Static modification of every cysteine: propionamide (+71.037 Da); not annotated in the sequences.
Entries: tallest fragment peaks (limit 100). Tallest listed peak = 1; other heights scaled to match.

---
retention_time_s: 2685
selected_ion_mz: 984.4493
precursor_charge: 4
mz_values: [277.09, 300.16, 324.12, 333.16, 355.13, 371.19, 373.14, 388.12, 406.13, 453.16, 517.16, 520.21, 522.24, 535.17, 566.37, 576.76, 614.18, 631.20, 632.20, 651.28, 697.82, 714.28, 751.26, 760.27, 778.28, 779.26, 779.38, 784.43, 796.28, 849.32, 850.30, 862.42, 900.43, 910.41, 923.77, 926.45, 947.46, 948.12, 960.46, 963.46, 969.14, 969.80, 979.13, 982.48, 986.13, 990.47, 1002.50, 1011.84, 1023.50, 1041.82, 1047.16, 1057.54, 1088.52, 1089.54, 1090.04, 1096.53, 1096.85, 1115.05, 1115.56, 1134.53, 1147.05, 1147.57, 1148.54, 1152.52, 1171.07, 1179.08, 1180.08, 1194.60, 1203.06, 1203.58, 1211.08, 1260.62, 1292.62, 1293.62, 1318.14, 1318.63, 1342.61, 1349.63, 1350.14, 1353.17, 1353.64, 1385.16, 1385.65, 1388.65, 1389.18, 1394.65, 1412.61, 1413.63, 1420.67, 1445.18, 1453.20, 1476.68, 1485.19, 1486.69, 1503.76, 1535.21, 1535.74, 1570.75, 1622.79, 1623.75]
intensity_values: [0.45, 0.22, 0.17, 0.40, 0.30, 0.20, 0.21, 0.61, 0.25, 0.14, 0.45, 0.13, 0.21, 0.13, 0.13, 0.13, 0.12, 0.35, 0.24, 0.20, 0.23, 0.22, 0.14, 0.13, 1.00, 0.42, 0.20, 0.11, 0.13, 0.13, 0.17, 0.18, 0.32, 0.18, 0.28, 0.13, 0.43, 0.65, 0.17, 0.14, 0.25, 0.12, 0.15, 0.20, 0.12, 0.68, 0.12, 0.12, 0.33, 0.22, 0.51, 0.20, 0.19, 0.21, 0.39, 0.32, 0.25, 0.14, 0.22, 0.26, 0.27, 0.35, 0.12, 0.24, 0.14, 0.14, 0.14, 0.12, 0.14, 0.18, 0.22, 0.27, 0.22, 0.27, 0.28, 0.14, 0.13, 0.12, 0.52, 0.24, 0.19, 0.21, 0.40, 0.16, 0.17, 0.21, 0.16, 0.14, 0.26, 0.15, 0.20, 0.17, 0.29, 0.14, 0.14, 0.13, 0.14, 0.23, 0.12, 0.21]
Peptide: EM(ox)EENFAVEAANYQDTIGRLQDEIQNMKEEM(ox)AR
Posterior probability: 99%
Elemental formula: C162H256N46O62S3 | Precursor mass error: +5.7 ppm | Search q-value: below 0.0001 | Protein: Vimentin (VIM, P08670) | Position in protein: 346-378 | Organism: Homo sapiens | Observed mass: 3933.768 Da | Order not shown by the fragments: E1-M2, N5-F6, T16-I17, G18-D22, E23-I24, Q25-N26, E30-R33
Fragment matches: 277.09: b2, 300.16: int AVE, 333.16: int NFA, 371.19: int EIQ, 388.12: b3-18, 406.13: b3, 517.16: b4-18, 520.21: int EENF, 522.24: y4, 535.17: b4, 576.76: y9^2, 631.20: b5-18, 632.20: b5-17, 651.28: y5, 697.82: y11^2, 778.28: b6-18, 779.26: b6-17, 779.38: y6, 796.28: b6, 849.32: b7-18, 850.30: b7-17, 910.41: y7, 923.77: y23^3, 947.46: y24^3, 960.46: y8-64, 982.48: y16^2, 990.47: y25^3, 1023.50: y26^3, 1047.16: y27^3, 1057.54: y18-64^2, 1088.52: y9-64, 1089.54: y18^2, 1090.04: y18^2 13C, 1115.05: y19-64^2, 1115.56: y19-64^2 13C, 1147.05: y19^2, 1152.52: y9, 1179.08: y20-64^2, 1211.08: y20^2, 1260.62: y21-64^2, 1292.62: y21^2, 1349.63: y22^2, 1385.16: y23^2, 1385.65: y23^2 13C, 1394.65: y11, 1420.67: y24^2, 1453.20: y25-64^2, 1476.68: y25-17^2, 1485.19: y25^2

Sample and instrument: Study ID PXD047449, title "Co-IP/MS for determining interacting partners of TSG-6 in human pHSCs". The sample material stems from Homo sapiens. Experimental condition: material: primary hepatic stellate cells; treatment: recombinant His-tagged TSG-6; time: 2 h; extract: anti-His tag co-immunoprecipitation. For digestion, trypsin was used. The instrument in this experiment was Orbitrap Fusion; ions were fragmented by HCD.